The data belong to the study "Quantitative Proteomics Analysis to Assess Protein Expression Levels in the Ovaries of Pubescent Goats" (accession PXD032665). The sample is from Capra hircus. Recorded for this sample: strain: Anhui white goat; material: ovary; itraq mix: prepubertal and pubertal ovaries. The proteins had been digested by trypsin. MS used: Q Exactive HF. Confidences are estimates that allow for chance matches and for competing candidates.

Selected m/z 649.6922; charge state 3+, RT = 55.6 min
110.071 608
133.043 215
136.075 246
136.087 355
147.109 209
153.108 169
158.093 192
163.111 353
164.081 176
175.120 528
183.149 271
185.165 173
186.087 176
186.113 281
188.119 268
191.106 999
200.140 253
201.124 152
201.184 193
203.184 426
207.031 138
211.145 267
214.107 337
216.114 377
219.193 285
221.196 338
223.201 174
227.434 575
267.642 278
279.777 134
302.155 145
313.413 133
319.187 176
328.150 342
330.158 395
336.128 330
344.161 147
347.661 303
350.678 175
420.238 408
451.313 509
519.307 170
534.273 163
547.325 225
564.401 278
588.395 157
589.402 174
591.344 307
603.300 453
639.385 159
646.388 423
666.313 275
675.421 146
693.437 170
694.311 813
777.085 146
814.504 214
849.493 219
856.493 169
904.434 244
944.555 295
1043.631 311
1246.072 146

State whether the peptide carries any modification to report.
Yes, the peptide bears an iTRAQ 8-plex tag on the N-terminus and carbamidomethylation on C3.

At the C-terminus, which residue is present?
Arginine, R.

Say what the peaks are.
175.120 → y1 +R
188.119 → y3^2 +SL
547.325 → y5 +TA
646.388 → y6 +V
944.555 → y9 +ANL
1043.631 → y10 +V
420.238 → b1 +[+304.2054]-D
534.273 → b2 +N
694.311 → b3 +C[+57.0215]
904.434 → b5 +PL
158.093 → y1-NH3
856.493 → y8-NH3
666.313 → a3
133.043 → imm. C(cam)

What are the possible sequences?
[+304.2054]-DNC[+57.0215]PLVANLVTASLR, probability 99%

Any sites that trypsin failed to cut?
No.

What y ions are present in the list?
y1, y3, y5, y6, y9 and y10.